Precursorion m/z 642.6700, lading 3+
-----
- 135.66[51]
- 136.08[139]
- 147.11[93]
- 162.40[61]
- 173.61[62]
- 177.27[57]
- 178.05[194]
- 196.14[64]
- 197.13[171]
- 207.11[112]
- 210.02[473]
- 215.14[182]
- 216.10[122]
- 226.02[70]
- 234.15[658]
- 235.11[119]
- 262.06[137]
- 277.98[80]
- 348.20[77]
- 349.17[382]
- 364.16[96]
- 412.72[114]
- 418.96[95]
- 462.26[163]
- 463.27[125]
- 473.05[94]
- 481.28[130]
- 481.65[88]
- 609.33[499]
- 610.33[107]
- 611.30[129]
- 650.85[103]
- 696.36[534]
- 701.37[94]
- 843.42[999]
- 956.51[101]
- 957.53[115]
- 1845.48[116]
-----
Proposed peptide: ELKQQQSQIFSFLDSK
Probability correct: 99%
Could also be: nothing close
Mods: none | Formula: C86H136N22O28 | Matched intensity: 62% | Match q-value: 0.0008 | From protein: SH3 domain-binding glutamic acid-rich-like protein 3 (SH3L3, B5X6G0) | Precursor neutral mass: 1924.988 Da | Order not shown by the fragments: E1-Q8
Matched peaks:
| m/z | ion |
|---|---|
| 843.42 | y7+ |
| 234.15 | y2+ |
| 696.36 | y6+ |
| 609.33 | y5+ |
| 349.17 | y3+ |
| 215.14 | a2+ |
| 462.26 | y4+ |
| 481.28 | b4-H2O+ |
| 216.10 | internal-QS |
| 235.11 | internal-FS |
| 412.72 | b7-H2O++ |
| 207.11 | internal-FS-CO |
| 610.33 | b5-NH3+ |
| 956.51 | y8+ |
| 147.11 | y1+ |

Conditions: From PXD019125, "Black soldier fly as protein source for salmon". Derived from Salmo salar. Recorded for this sample: material: skin mucus; time: 7 weeks of feeding. Enzyme: trypsin. Acquired on Q Exactive with HCD.